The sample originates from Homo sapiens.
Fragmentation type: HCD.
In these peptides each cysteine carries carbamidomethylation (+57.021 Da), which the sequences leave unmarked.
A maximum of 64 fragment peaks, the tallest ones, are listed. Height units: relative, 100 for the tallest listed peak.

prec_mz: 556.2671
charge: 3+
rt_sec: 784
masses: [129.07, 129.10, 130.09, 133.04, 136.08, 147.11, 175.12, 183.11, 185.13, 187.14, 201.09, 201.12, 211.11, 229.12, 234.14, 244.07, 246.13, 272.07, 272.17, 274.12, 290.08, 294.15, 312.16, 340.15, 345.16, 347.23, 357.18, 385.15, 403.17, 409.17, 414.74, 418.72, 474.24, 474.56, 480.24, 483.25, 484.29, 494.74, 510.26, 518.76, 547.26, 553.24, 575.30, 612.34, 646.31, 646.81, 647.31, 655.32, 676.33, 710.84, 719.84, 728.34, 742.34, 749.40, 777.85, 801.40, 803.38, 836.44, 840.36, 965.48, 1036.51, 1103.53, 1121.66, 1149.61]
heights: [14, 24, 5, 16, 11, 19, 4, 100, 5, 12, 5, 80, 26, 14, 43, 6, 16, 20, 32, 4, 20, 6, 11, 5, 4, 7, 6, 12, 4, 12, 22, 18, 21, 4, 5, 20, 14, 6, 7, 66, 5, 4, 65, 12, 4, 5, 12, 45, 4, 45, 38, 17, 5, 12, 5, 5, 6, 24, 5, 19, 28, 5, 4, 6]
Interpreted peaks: 201.12 a2; 518.76 y9++; 575.30 y10++; 655.32 y11++; 710.84 y12-H2O++; 234.14 y2; 719.84 y12++; 1036.51 y9; 211.11 b2-H2O; 836.44 y7; 129.10 y1-H2O; 474.24 y8-H2O++; 483.25 y8++; 290.08 EC internal; 272.07 EC-H2O internal; 965.48 y8; 147.11 y1; 418.72 y7++; 246.13 CL-CO internal; 133.04 imm. C(cam); 484.29 y4; 229.12 b2; 612.34 y5; 385.15 ECL-H2O internal; 749.40 y6; 347.23 y3; 1149.61 y10; 185.13 LA internal; 130.09 y1-NH3; 340.15 b3-H2O; 201.09 AE internal; 646.81 y11-NH3++; 274.12 CL internal; 646.31 y11-H2O++; 403.17 ECL internal; 345.16 CLA internal
Call: EVECLAESHQHLSK
Estimated confidence: firm
Modified residues: only the fixed ones
Mass error: +0.8 ppm
Precursor neutral mass: 1665.779 Da
Order not shown by the fragments: E1-V2